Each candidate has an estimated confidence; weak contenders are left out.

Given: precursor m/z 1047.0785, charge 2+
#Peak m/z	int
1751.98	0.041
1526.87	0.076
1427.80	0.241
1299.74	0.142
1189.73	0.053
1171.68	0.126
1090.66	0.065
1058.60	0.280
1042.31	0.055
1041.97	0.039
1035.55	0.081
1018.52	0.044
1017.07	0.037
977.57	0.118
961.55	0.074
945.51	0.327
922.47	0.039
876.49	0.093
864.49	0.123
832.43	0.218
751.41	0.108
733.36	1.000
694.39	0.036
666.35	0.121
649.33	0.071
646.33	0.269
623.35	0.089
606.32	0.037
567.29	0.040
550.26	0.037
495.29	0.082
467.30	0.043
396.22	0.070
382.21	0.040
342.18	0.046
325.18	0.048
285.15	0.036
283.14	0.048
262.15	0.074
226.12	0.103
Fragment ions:
262.15 → y_2 +SR
646.33 → y_6
733.36 → y_7 +S
832.43 → y_8 +V
945.51 → y_9 +L
1058.60 → y_10 +I
1171.68 → y_11 +I
1299.74 → y_12 +Q
1427.80 → y_13 +Q
1526.87 → y_14 +V
1751.98 → y_16 +PQ
876.49 → y_16^2
961.55 → y_18^2 +LG
285.15 → b_2 +[Carbamyl]-QL
342.18 → b_3 +G
567.29 → b_5 +PQ
666.35 → b_6 +V
922.47 → b_8 +QQ
1035.55 → b_9 +I
550.26 → b_5-17
649.33 → b_6-17
1018.52 → b_9-17
226.12 → internal-PQ
283.14 → internal-GPQ
325.18 → internal-PQV
382.21 → internal-GPQV
396.22 → internal-LGPQ
694.39 → internal-PQVQQI
Hits:
* [Carbamyl]-QLGPQVQQIILVSPMGVSR (0.99)
Bond coverage: 13 of 18 | Neutral mass: 2092.142 Da | Order taken from the database: P4-Q5, P14-V17, S18-R19

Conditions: Material from Homo sapiens was analysed. The sample: strain: BT-474; material: cultured breast cancer cells; extract: full proteome, hydrophilic strong anion exchange fractionation; fraction: 1. enzyme=trypsin. How were the ions fragmented? By HCD.